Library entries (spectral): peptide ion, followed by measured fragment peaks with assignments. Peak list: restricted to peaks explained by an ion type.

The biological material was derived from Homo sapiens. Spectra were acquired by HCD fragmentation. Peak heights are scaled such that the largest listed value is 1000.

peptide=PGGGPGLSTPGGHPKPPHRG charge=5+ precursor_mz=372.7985
568.807 = 1000 "y11²⁺"
423.198 = 992 "b6"
405.187 = 822 "b6-H2O"
269.124 = 724 "b4"
788.451 = 720 "y7"
379.540 = 683 "y11³⁺"
349.161 = 540 "int. PGGH"
394.729 = 466 "y7²⁺"
520.281 = 386 "y10²⁺"
212.102 = 223 "b3"
563.306 = 217 "y5"
252.109 = 162 "int. GGH"
155.081 = 150 "b2"
366.178 = 104 "b5"
536.281 = 97 "b7"
282.156 = 77 "y5²⁺"
463.258 = 71 "y8²⁺"
491.770 = 66 "y9²⁺"
263.489 = 61 "y7³⁺"
466.252 = 60 "y4"
691.400 = 60 "y6"
346.204 = 60 "y6²⁺"
241.129 = 59 "a4"
518.272 = 34 "b7-H2O"
560.294 = 31 "y11-NH3²⁺"
488.270 = 31 "int. PPHR"
662.844 = 28 "y13²⁺"
574.310 = 25 "int. PGGHPK"
Reliability: 99%

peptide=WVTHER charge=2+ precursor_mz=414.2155
542.273 = 1000 "y4"
405.700 = 513 "prec-NH3²⁺"
159.093 = 434 "immonium W"
258.163 = 397 "a2"
641.339 = 354 "y5"
175.120 = 210 "y1"
441.223 = 90 "y3"
304.164 = 79 "y2"
Reliability: 99%

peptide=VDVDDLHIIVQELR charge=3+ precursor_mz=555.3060
757.455 = 1000 "y6"
870.538 = 856 "y7"
187.107 = 586 "a2"
215.102 = 581 "b2"
782.918 = 536 "y13²⁺"
725.405 = 449 "y12²⁺"
644.371 = 441 "y5"
504.303 = 403 "y8²⁺"
1007.596 = 386 "y8"
288.202 = 306 "y2"
675.871 = 228 "y11²⁺"
545.303 = 220 "y4"
251.150 = 218 "int. LH"
175.119 = 186 "y1"
330.129 = 161 "int. DVD"
445.155 = 151 "int. DVDD"
481.203 = 134 "int. DDLH"
560.844 = 131 "y9²⁺"
223.155 = 110 "int. LH-CO"
618.364 = 82 "y10²⁺"
364.233 = 79 "int. LHI"
185.165 = 73 "int. IV-CO"
201.123 = 72 "int. DL-CO"
366.176 = 62 "int. DLH"
158.092 = 62 "y1-NH3"
417.245 = 62 "y3"
199.181 = 57 "int. II-CO"
773.914 = 53 "y13-H2O²⁺"
1120.685 = 42 "y9"
1020.526 = 39 "b9"
1350.726 = 38 "y11"
227.175 = 38 "int. II"
229.118 = 35 "int. DL"
794.367 = 34 "b7"
228.134 = 30 "int. VQ"
357.177 = 27 "int. VQE"
479.262 = 26 "int. DLHI"
213.159 = 26 "int. IV"
Reliability: 99%

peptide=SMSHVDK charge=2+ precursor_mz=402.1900
585.299 = 1000 "y5"
191.085 = 624 "a2"
324.167 = 482 "int. SHV"
110.072 = 370 "immonium H"
361.208 = 334 "y3"
219.079 = 263 "b2"
262.140 = 260 "y2"
498.267 = 225 "y4"
130.087 = 211 "y1-NH3"
147.113 = 207 "y1"
439.193 = 201 "int. SHVD"
129.103 = 194 "y1-H2O"
716.336 = 139 "y6"
249.638 = 67 "y4²⁺"
293.153 = 62 "y5²⁺"
443.168 = 52 "b4"
358.673 = 51 "y6²⁺"
352.161 = 51 "int. HVD"
657.262 = 50 "b6"
567.284 = 45 "y5-H2O"
542.239 = 43 "b5"
306.157 = 39 "int. SHV-H2O"
244.129 = 36 "y2-H2O"
Reliability: 99%

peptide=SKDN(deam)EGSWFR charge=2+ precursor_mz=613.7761
1011.417 = 1000 "y8"
896.389 = 337 "y7"
652.321 = 290 "y5"
781.363 = 277 "y6"
216.135 = 246 "b2"
175.119 = 164 "y1"
570.259 = 136 "y9²⁺"
331.161 = 102 "b3"
120.081 = 95 "immonium F"
198.124 = 77 "b2-H2O"
199.108 = 77 "b2-NH3"
446.189 = 69 "b4"
313.151 = 51 "b3-H2O"
595.299 = 50 "y4"
508.267 = 49 "y3"
322.188 = 47 "y2"
605.270 = 45 "prec-H2O²⁺+i"
763.354 = 40 "y6-H2O"
102.056 = 38 "immonium E"
994.402 = 37 "y8-H2O+i"
993.406 = 36 "y8-H2O"
305.161 = 33 "y2-NH3"
604.767 = 33 "prec-H2O²⁺"
561.750 = 29 "y9-NH3²⁺"
159.092 = 28 "immonium W"
158.093 = 25 "y1-NH3"
217.082 = 23 "int. N(deam)E-CO"
244.129 = 21 "int. KD"
245.077 = 18 "int. N(deam)E"
Reliability: 99%

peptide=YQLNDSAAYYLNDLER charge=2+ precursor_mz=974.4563
136.076 = 1000 "immonium Y"
175.119 = 428 "y1"
292.130 = 396 "b2"
1156.560 = 320 "y9"
417.244 = 261 "y3"
242.151 = 249 "int. QL"
1085.526 = 235 "y8"
922.455 = 210 "y7"
759.400 = 208 "y6"
275.102 = 112 "b2-NH3"
1314.623 = 93 "y11"
646.308 = 79 "y5"
304.161 = 67 "y2"
230.077 = 64 "int. ND"
158.091 = 60 "y1-NH3"
287.138 = 53 "y2-NH3"
Reliability: 99%